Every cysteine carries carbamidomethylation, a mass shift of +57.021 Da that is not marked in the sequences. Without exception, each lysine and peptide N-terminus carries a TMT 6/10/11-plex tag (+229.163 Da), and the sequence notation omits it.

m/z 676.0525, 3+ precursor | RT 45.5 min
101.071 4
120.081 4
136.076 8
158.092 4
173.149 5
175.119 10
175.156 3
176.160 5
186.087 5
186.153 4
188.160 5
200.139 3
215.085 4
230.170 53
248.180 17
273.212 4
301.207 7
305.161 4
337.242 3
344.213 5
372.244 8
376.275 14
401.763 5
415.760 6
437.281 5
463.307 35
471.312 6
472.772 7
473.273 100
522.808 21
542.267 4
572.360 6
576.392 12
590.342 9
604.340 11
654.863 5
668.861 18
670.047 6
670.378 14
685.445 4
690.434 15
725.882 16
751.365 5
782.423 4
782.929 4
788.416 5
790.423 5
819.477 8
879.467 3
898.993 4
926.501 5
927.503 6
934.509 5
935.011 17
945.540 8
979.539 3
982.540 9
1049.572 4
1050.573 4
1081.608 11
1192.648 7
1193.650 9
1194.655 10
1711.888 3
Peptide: NKEDVYENLSK
Conf.: 99%
Modified residues: only the fixed ones
Elemental formula: C81[13C]12H151N18[15N]3O28
Theoretical neutral mass: 2025.1351 Da
Precursor error: +0.3 ppm
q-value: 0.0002
From protein: Tyrosine-protein phosphatase non-receptor type (PTPN6, A0A669EKV6)
Protein positions: 560-570
Taxon: Oreochromis niloticus
Precursor neutral mass: 2025.136 Da
Order not fixed by the main ion series: K2-E3
Assigned peaks: 473.273 -> b4^2+ | 230.170 -> cleaved tag | 463.307 -> y2 | 522.808 -> b5^2+ | 668.861 -> b7^2+ | 725.882 -> b8^2+ | 690.434 -> y4 | 376.275 -> y1 | 670.378 -> prec-NH3^3+ | 576.392 -> y3 | 604.340 -> b6^2+ | 1081.608 -> y7 | 982.540 -> y6 | 819.477 -> y5 | 136.076 -> immonium Y | 945.540 -> b4 | 670.047 -> prec-H2O^3+ | 415.760 -> b3^2+ | 344.213 -> b1 | 782.929 -> b9^2+ isotope | 782.423 -> b9^2+

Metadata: Source organism: Oreochromis niloticus niloticus. Sample conditions: fraction: 10. Digested with trypsin. Fragmentation: HCD; instrument: Q Exactive.